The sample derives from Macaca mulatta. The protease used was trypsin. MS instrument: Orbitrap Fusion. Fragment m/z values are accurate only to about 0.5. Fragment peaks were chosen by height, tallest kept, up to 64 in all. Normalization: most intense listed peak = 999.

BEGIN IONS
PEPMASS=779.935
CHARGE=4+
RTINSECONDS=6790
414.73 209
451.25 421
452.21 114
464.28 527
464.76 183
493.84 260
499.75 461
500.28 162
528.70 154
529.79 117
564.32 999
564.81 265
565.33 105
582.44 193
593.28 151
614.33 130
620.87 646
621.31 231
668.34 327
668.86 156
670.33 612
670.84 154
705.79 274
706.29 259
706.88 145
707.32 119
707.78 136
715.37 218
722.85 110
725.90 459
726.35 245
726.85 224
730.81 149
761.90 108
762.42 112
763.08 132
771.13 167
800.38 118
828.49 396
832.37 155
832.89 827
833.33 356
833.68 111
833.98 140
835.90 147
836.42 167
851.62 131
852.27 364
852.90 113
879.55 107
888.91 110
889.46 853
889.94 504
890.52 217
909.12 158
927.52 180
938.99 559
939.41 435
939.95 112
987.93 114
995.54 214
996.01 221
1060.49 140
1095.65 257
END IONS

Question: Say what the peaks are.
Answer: 451.25 -> y1 +K[+304.2071], 564.32 -> y2 +L, 668.34 -> y8++, 725.90 -> y9++ +D, 832.89 -> y11++ +VD, 889.46 -> y12++ +L, 938.99 -> y13++ +V, 995.54 -> y14++ +I, 1095.65 -> y16++ +AE, 715.37 -> b4, 828.49 -> b5 +L, 927.52 -> b6 +V, 452.21 -> y1 isotope

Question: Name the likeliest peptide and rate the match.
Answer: [+304.2071]-SPPELVAEIVLVDDFSDREHLK[+304.2071] (confidence 0.99)

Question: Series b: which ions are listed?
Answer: b4, b5 and b6.

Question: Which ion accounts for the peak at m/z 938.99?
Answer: Assignment for m/z 938.99: y13++, i.e. the last 13 residues (VLVDDFSDREHLK), charge 2+.

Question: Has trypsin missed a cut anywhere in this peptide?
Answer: 1; cleavage was missed after R18.

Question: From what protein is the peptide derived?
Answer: Polypeptide N-acetylgalactosaminyltransferase (GALNT10, F7BKN0), residues 172 to 193 (not unique: other genes encoding it, 1).